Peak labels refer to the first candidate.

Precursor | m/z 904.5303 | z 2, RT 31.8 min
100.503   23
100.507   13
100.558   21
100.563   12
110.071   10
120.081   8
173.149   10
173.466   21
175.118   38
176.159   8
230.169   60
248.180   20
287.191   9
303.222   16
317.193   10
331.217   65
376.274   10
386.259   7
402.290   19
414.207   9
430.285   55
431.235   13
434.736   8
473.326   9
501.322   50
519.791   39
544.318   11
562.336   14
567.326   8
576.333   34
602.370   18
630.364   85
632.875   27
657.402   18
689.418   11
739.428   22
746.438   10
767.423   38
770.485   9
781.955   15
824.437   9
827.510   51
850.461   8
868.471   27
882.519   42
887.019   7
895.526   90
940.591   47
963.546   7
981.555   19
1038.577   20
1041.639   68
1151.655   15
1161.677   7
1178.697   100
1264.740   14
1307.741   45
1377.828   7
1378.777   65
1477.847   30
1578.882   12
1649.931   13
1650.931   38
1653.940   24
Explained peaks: 175.118 y1+ +R, 317.193 y3+ +AA, 431.235 y4+ +N, 544.318 y5+ +L, 657.402 y6+ +L, 770.485 y7+ +L, 827.510 y8+ +G, 940.591 y9+ +L, 1041.639 y10+ +T, 1178.697 y11+ +H, 1307.741 y12+ +E, 1378.777 y13+ +A, 1477.847 y14+ +V, 739.428 y14++, 331.217 b1+ +[TMT6plex]-T, 430.285 b2+ +V, 501.322 b3+ +A, 630.364 b4+ +E, 767.423 b5+ +H, 868.471 b6+ +T, 981.555 b7+ +L, 1038.577 b8+ +G, 519.791 b8++, 1151.655 b9+ +L, 576.333 b9++, 1264.740 b10+ +L, 632.875 b10++, 1377.828 b11+ +L, 689.418 b11++, 746.438 b12++ +N, 781.955 b13++ +A, 414.207 y4-NH3+, 1161.677 y11-NH3+, 850.461 b6-H2O+, 963.546 b7-H2O+, 567.326 b9-H2O++, 303.222 a1+, 402.290 a2+, 473.326 a3+, 602.370 a4+, 895.526 precursor-H2O++, 110.071 imm(H), 230.169 cleaved tag
Likeliest peptide: [TMT6plex]-TVAEHTLGLLLNAAR
Est. probability: 0.99
Explained intensity: 80% | Bonds covered: 14 of 14 | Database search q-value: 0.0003 | Protein's organism: Chaetomium thermophilum | Neutral mass: 1807.046 Da | Stretches of unproven order: none

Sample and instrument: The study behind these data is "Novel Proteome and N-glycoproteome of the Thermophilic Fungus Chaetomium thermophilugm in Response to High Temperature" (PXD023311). Species sampled: Thermochaetoides thermophila. Digested with trypsin. Spectra from Q Exactive Plus, fragmentation method HCD.